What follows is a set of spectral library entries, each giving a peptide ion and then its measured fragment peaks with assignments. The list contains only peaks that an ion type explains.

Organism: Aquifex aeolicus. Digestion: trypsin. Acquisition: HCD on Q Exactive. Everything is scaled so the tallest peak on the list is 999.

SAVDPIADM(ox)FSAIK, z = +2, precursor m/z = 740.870
159.076 761 b2
240.134 360 b3-H2O
258.145 475 b3
326.171 362 internal DPI
373.171 227 b4
397.209 165 internal DPIA
418.266 102 y4
522.792 121 y10-CH4SO(2+)
554.789 807 y10(2+)
712.366 204 y6
763.400 103 y7-CH4SO
827.393 264 y7
834.435 222 y8-CH4SO
898.434 781 y8
1011.519 236 y9
1044.574 480 y10-CH4SO
1108.570 999 y10
1159.602 155 y11-CH4SO
1223.599 348 y11
Certainty: 99%

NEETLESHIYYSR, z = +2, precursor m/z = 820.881
175.119 237 y1
216.098 251 a2
226.082 222 b2-H2O
244.093 478 b2
373.134 391 b3
456.171 312 b4-H2O
588.275 656 y4
634.813 362 y10(2+)
690.340 281 y11-H2O(2+)
699.339 347 y11(2+)
701.356 364 y5
812.366 398 precursor-NH3(2+)
838.415 459 y6
925.454 956 y7
1054.497 999 y8
1167.573 494 y9
1268.630 491 y10
1397.661 412 y11
Certainty: 99%

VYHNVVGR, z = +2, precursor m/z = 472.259
175.119 526 y1
214.118 61 internal NV
232.141 59 y2
235.145 232 a2
252.111 67 internal HN
331.210 114 y3
341.193 999 y6(2+)
400.200 101 b3
422.727 264 y7(2+)
430.277 246 y4
527.290 53 y5-NH3
544.322 827 y5
681.380 487 y6
844.440 107 y7
Certainty: 99%

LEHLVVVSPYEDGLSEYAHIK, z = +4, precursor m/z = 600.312
173.128 171 internal LS-CO
201.124 280 internal LS
215.139 251 a2
217.082 138 internal SE
233.128 440 internal PY-CO
251.151 166 internal HL
258.145 148 internal GLS
261.124 269 internal PY
380.193 350 b3
390.166 192 internal PYE
397.255 167 y3
468.292 213 y4
493.276 331 b4
505.194 185 internal PYED
507.912 162 y13(3+)
508.244 198 y13(3+)+i
592.346 934 b5
631.363 413 y5
691.414 999 b6
760.397 300 y6
761.363 823 y13(2+)
790.485 291 b7
804.882 196 y14(2+)
805.378 235 y14(2+)+i
847.431 694 y7
859.503 143 b8-H2O
1017.541 197 y9
1132.563 340 y10
1261.609 378 y11
1424.671 178 y12
Certainty: 99%

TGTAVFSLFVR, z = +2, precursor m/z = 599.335
159.076 158 b2
175.119 286 y1
242.113 192 b3-H2O
257.160 87 y2-NH3
260.123 133 b3
274.187 68 y2
313.150 271 b4-H2O
331.160 96 b4
421.255 78 y3
534.336 83 y4
621.374 245 y5
759.396 248 b8-H2O
768.440 999 y6
867.508 494 y7
938.545 295 y8
1039.593 76 y9
Certainty: 99%